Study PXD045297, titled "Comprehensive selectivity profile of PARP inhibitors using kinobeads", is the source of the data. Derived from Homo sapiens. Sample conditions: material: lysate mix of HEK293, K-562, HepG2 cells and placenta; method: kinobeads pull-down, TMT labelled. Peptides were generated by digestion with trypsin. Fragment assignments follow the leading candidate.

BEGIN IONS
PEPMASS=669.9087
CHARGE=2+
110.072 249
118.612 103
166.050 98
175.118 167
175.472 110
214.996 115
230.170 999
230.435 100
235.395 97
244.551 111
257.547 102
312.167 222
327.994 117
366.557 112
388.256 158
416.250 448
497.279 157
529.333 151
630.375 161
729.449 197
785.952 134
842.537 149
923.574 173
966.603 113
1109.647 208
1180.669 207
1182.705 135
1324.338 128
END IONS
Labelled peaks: 175.118 -> y_1 +R, 497.279 -> y_5, 923.574 -> y_9, 416.250 -> b_1 +(+229.16)-W, 529.333 -> b_2 +L, 630.375 -> b_3 +T, 729.449 -> b_4 +V, 842.537 -> b_5 +L, 312.167 -> y_3-NH3, 388.256 -> a_1, 230.170 -> tag ion
Proposed peptides: {"(+229.16)-WLTVLPAPGR": "99%"}
Calculated mass: 1337.8022 Da
Precursor mass error: +0.4 ppm
Cleavages seen: 6 of 9
Source protein: Fibroblast growth factor receptor 2 (FGFR2, P21802)
Location: 356-365
Measured neutral mass: 1337.803 Da